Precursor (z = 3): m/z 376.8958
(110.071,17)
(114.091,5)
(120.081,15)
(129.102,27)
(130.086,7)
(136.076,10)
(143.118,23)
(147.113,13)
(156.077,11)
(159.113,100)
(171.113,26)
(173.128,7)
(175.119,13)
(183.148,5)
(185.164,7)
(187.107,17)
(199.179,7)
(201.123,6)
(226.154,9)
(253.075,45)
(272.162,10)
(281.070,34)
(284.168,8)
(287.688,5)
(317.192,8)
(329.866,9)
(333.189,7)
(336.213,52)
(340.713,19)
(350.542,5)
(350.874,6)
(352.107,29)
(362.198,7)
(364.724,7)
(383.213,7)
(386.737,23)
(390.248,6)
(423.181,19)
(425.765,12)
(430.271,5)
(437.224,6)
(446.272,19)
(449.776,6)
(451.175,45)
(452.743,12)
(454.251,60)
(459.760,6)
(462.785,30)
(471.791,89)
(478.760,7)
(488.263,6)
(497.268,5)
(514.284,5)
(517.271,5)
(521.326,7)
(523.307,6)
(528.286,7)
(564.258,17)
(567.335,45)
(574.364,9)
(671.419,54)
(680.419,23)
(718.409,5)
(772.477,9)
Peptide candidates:
* SVGLTPKLTGR (0.99)
Molecular formula: C49H89N15O15; Theoretical neutral mass: 1127.6663 Da; Error: -0.6 ppm; Intensity explained: 39%; Cleavages seen: 8 of 10; Order not shown by the fragments: G3-L4, T9-G10
Fragment assignments:
* 175.119 = y1
* 333.189 = y3
* 446.272 = y4
* 574.364 = y5
* 287.688 = y5^2
* 671.419 = y6
* 336.213 = y6^2
* 386.737 = y7^2
* 471.791 = y9^2
* 521.326 = y10^2
* 187.107 = b2
* 462.785 = y9-H2O^2
* 159.113 = a2
* 272.162 = internal GLT

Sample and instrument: How were the ions fragmented? By HCD. Material: synthetic peptides.